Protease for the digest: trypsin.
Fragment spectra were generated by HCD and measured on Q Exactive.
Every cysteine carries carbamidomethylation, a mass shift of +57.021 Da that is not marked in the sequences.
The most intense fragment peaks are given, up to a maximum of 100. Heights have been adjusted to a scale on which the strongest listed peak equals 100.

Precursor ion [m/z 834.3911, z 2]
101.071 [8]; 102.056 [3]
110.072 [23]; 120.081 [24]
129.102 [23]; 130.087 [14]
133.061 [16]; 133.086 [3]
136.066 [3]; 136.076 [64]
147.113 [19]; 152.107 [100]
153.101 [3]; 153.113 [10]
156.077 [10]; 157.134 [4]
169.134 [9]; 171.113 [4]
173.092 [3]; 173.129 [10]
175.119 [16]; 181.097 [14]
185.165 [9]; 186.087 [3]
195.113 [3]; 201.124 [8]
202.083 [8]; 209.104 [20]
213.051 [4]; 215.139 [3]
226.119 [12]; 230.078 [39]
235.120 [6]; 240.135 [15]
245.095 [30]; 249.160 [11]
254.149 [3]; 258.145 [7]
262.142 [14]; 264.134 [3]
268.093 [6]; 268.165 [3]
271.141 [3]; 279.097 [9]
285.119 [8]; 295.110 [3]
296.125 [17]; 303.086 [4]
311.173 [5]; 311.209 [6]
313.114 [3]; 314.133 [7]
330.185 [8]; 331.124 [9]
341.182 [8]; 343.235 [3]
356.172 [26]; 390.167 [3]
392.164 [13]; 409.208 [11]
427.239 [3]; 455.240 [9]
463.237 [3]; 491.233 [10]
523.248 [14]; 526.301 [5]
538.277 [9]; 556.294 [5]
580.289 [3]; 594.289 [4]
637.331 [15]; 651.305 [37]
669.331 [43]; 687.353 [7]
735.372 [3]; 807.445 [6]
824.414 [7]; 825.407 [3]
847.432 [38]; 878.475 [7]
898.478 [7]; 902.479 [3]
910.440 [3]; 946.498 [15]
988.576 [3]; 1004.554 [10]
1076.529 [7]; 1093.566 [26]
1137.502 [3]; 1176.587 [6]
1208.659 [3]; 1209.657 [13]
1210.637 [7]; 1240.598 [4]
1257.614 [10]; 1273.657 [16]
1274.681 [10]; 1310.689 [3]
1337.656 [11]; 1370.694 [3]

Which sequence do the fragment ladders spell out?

Precursor (2+) at m/z 834.3911: neutral mass 1666.768 Da.

y ions in order from the C-terminus, measured from water plus a proton (19.018):
y1 147.113: +128.095 = K
y2 262.142: +115.029 = D
y3 409.208: +147.066 = F
y4 523.248: +114.040 = N
y5 594.289: +71.041 = A
y6 651.305: +57.016 = G
y? 847.432: +196.127 = a gap consistent with P + V
y? 946.498: +99.066 = V
y? 1093.566: +147.068 = F
y? 1240.598: +147.032 = M(+15.99)
y? 1337.656: +97.058 = P
What is left from the last y ion to MH+: 330.12 = unidentified residues

We read the b series from the N-terminus, starting from a proton (1.007):
b2 230.078: +229.071 = a gap consistent with D + N
b3 331.124: +101.046 = T

So far the sequence reads [229.071]TPM[Oxidation]FV[196.127]GANFDK, with masses in place of the unread parts.

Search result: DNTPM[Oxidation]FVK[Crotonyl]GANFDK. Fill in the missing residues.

229.071: DN, 229.070 by calculation
196.127: K[Crotonyl], 196.121 by calculation
The peptide's calculated mass is 1666.766 Da.

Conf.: 0.99
Identified fragments: 669.33 = y11++ | 230.08 = b2 | 847.43 = y7 | 651.31 = y6 | 1093.57 = y9 | 120.08 = imm F | 129.10 = y1-H2O | 147.11 = y1 | 1273.66 = y11-CH4SO | 946.50 = y8 | 637.33 = y11-CH4SO++ | 262.14 = y2 | 523.25 = y4 | 130.09 = y1-NH3 | 392.16 = internal-PM[Oxidation]F | 409.21 = y3 | 1337.66 = y11 | 491.23 = internal-PM[Oxidation]FV | 331.12 = b3 | 538.28 = y9-H2O++ | 202.08 = a2 | 1076.53 = y9-NH3 | 687.35 = internal-PM[Oxidation]FVK[Crotonyl] | 213.05 = b2-NH3 | 1240.60 = y10 | 594.29 = y5 | 313.11 = b3-H2O